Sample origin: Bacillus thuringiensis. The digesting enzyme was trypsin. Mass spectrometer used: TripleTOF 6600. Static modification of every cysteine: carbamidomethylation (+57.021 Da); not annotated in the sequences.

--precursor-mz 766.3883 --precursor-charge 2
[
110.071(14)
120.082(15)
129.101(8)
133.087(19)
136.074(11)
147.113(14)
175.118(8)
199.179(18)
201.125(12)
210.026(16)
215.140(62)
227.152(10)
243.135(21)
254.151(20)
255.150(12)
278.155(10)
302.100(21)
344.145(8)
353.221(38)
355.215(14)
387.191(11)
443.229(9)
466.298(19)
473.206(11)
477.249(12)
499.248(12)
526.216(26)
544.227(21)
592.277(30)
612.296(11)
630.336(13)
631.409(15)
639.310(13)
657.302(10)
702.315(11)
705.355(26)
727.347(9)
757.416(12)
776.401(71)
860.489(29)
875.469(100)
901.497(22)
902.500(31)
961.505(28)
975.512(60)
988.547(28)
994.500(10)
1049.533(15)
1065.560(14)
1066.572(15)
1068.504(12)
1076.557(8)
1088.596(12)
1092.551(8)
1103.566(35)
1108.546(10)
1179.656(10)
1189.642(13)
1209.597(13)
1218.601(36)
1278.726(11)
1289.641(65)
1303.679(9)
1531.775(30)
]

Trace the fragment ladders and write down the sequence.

The neutral mass calculated from the precursor m/z 766.3883 and charge 2+ is 1530.762 Da.

Reading the y ions from the C-terminus, with water plus a proton (19.018) as the start:
y1 147.113: +128.095 = K
y2 278.155: +131.042 = M
y4 477.249: +199.094 = a mass that would fit A + Q
y5 592.277: +115.028 = D
y6 705.355: +113.078 = L/I
y7 776.401: +71.046 = A
y8 875.469: +99.068 = V
y9 988.547: +113.078 = L/I
y10 1103.566: +115.019 = D
y11 1218.601: +115.035 = D
y12 1289.641: +71.040 = A
Mass difference, last y ion to MH+: 242.13 = a mass that would fit E + L/I, or K + N

Stepping through the b ions from the N-terminus, beginning from a proton (1.007):
b2 243.135: +242.128 = a mass that would fit E + L/I, or K + N
b(n) 544.227: +301.092 = a mass that would fit D + W
b(n) 657.302: +113.075 = L/I

From these steps alone: {242.128}ADDLVALD{199.094}MK. Leu and Ile weigh the same, so both are written L.

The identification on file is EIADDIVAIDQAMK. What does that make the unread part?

242.128 Da is EI, whose residues add up to 242.127.
199.094 Da is QA, whose residues add up to 199.096.
Peptide mass: 1530.760 Da (calculated).

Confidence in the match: 99%
Matched peaks:
- 147.11: y1+
- 278.16: y2+
- 477.25: y4+
- 592.28: y5+
- 705.36: y6+
- 776.40: y7+
- 875.47: y8+
- 988.55: y9+
- 1103.57: y10+
- 1218.60: y11+
- 1289.64: y12+
- 243.14: b2+
- 544.23: b5+
- 657.30: b6+
- 129.10: y1-H2O+
- 526.22: b5-H2O+
- 639.31: b6-H2O+
- 215.14: a2+
- 1531.78: prec+
- 302.10: ADD internal
- 344.15: DDI internal